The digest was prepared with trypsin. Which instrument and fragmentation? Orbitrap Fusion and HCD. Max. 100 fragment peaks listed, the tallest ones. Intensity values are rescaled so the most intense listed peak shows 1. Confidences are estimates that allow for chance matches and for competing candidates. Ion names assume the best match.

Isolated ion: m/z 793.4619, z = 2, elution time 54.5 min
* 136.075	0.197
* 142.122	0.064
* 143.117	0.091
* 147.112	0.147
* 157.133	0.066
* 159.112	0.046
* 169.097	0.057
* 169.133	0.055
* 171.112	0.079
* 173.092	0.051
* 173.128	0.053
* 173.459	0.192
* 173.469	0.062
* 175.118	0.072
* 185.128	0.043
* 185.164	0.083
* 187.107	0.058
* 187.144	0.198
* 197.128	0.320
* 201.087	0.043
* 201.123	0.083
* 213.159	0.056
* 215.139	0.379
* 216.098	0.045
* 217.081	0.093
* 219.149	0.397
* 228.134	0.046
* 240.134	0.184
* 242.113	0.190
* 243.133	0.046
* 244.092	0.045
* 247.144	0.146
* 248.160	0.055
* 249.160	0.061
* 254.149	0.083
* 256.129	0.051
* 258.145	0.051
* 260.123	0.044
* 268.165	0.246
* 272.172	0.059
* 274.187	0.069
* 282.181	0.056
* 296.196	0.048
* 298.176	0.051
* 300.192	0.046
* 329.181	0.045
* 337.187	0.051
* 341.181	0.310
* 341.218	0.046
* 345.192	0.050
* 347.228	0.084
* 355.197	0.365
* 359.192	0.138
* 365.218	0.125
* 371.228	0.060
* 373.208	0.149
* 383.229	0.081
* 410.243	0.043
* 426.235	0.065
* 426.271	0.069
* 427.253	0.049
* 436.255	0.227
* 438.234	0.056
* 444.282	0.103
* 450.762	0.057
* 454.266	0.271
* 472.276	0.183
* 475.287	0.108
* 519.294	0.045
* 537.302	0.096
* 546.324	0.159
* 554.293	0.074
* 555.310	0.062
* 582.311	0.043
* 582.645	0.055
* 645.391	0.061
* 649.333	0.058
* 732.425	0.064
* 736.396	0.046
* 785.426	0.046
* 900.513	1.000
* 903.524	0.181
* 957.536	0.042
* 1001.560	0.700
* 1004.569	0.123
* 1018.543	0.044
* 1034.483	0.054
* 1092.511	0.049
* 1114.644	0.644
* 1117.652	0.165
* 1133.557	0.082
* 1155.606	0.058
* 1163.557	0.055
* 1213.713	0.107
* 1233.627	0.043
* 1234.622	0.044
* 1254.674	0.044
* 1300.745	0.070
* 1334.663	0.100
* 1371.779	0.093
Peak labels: y9 900.51; y10 1001.56; y11 1114.64; b2 215.14; b4-H2O 355.20; b2-H2O 197.13; b5-H2O 454.27; b3-H2O 268.17; a2 187.14; int. TAS-H2O 242.11; int. ASV-H2O 240.13; b5 472.28; y5 546.32; b4 373.21; y1 147.11; int. TASV 359.19; y4 475.29; y12 1213.71; a5 444.28; y14 1371.78; int. VA-CO 143.12; y3 347.23; int. VI-CO 185.16; int. SI 201.12; int. ITPA 383.23; int. VA 171.11; int. PASVAQ 554.29; y13 1300.75; int. PASVA 426.24; y7 732.43; y6 645.39; int. ASVI 371.23; int. SV 187.11; int. PA 169.10; y9^2 450.76; int. VI 213.16; int. SVI-H2O 282.18; int. SI-CO 173.13; int. TA 173.09; int. PAS 256.13; int. ASV 258.15; int. SV-CO 159.11; int. SVI 300.19; int. QSI 329.18; int. QS 216.10; int. TAS 260.12
Top hit: ITASVITPASVAQSIK (firm, 99%)
Precursor error: +0.4 ppm | Intensity explained: 62% | Bonds covered: 12 of 15